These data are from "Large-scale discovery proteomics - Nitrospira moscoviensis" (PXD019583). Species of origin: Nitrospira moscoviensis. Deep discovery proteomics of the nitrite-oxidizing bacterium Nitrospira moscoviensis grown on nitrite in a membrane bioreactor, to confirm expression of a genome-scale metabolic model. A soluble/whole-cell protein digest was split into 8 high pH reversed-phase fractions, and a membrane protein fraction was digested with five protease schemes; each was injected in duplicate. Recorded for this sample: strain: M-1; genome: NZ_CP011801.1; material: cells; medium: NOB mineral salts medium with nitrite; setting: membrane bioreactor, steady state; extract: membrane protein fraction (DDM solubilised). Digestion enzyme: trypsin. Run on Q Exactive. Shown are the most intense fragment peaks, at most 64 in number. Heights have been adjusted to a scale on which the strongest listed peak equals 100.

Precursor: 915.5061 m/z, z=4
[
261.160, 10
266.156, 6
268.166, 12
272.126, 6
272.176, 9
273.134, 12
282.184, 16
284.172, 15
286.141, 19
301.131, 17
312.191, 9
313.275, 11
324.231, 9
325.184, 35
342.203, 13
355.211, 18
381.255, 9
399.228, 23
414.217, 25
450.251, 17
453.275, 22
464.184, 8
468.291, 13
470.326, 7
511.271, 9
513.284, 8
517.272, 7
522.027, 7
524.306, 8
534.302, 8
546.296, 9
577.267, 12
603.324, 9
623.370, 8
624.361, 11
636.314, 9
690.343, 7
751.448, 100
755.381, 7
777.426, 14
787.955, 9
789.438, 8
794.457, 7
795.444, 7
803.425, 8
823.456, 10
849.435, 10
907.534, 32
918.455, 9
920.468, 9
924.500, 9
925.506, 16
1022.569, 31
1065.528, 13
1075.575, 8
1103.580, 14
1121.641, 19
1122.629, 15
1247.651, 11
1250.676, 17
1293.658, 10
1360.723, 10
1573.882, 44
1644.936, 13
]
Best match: DLLGYAGDIFLNPINWLVAPIIEVDGVPSVIAHK
Posterior probability: 0.90
Formula: C173H268N40O47
Precursor error: +3.9 ppm
Matched intensity: 57%
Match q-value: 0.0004
Precursor neutral mass: 3657.995 Da
Peak annotations: y7 (751.45) | y15 (1573.88) | y9 (907.53) | y10 (1022.57) | INW internal (414.22) | b4 (399.23) | PIIE internal (453.28) | GDI internal (286.14) | y11 (1121.64) | y3 (355.21) | y12 (1250.68) | NW internal (301.13) | API internal (282.18) | y2 (284.17) | b10 (1065.53) | b3 (342.20) | y4 (468.29) | y16 (1644.94) | VAP internal (268.17) | NW-CO internal (273.13) | IF internal (261.16) | b9 (918.46) | PII internal (324.23) | NWLV internal (513.28) | b7 (690.34) | VDG internal (272.13)